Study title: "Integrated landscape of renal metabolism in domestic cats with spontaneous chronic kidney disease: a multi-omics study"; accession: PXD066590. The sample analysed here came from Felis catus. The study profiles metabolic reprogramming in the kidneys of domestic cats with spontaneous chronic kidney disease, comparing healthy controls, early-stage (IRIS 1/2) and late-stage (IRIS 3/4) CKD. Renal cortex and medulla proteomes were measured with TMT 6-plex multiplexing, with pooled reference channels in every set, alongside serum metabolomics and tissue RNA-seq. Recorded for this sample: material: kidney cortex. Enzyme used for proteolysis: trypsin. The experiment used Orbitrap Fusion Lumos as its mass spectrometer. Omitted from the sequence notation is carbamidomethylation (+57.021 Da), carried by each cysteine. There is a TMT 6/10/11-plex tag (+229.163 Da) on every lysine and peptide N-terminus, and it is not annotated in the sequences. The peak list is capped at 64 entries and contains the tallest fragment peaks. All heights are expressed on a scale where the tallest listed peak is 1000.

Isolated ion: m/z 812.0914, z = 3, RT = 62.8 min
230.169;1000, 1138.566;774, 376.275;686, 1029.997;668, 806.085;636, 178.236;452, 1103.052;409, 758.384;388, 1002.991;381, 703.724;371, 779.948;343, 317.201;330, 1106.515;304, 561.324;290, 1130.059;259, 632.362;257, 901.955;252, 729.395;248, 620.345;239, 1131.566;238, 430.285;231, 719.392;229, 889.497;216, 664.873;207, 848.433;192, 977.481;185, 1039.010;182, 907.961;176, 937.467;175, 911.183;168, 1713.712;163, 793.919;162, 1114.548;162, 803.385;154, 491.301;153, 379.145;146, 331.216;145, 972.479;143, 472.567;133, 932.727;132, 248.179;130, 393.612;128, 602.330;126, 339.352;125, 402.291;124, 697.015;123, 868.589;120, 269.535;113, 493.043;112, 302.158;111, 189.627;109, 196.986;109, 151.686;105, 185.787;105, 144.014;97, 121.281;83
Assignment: SLMASEEEYSTKEDK
ID confidence: secure, 99%
PTMs: only the fixed ones | Calculated monoisotopic mass: 2433.2554 Da | Precursor mass error: -1.2 ppm | Share of listed intensity explained: 54% | Backbone bonds with an ion: 11 of 14 | Protein match: Tropomyosin 2 (TPM2, A0ABI7X2V9) | Protein positions: 206-220 | Taxon: Felis catus | Order taken from the database: Y9-K12
Interpreted peaks: 376.28 y1 | 491.30 y2 | 620.35 y3 | 664.87 y7^2 | 729.40 y8^2 | 793.92 y9^2 | 901.96 y11^2 | 937.47 y12^2 | 1002.99 y13^2 | 317.20 b1 | 430.29 b2 | 561.32 b3 | 632.36 b4 | 719.39 b5 | 848.43 b6 | 977.48 b7 | 1106.52 b8 | 907.96 b12^2 | 972.48 b13^2 | 1030.00 b14^2 | 602.33 y3-H2O | 302.16 y3-NH3^2 | 402.29 a2 | 806.09 precursor-H2O^3 | 230.17 intact tag